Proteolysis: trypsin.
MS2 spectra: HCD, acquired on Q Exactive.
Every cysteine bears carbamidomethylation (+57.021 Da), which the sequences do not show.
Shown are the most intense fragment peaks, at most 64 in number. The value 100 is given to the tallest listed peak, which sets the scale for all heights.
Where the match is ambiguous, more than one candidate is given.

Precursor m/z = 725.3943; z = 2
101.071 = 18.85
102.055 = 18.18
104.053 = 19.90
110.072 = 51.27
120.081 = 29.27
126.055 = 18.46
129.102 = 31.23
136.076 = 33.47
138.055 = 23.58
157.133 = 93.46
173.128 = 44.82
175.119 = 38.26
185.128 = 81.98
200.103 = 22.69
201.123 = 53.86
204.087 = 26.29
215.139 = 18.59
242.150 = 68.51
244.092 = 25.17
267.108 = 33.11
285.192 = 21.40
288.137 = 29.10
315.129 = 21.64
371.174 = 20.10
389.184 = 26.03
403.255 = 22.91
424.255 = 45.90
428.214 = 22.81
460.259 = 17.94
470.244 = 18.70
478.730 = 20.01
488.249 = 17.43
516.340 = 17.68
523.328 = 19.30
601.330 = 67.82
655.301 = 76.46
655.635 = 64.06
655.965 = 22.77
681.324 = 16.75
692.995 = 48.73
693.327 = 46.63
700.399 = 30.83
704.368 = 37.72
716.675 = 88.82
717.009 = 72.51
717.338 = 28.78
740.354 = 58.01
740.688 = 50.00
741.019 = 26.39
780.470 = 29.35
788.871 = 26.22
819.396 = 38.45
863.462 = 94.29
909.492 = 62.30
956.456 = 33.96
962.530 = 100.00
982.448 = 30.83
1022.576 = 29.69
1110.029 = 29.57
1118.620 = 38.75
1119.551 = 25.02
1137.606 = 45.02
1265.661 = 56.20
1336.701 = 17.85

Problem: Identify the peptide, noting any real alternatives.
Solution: SLMGVVYVPLTDR - very high, 99%

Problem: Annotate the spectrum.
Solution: {"175.119": "y1", "601.330": "y5", "700.399": "y6", "863.462": "y7", "962.530": "y8", "1118.620": "y10", "201.123": "b2", "389.184": "b4", "488.249": "b5", "371.174": "b4-H2O", "470.244": "b5-H2O", "173.128": "a2", "460.259": "a5", "288.137": "MGV internal", "104.053": "immonium M", "136.076": "immonium Y"}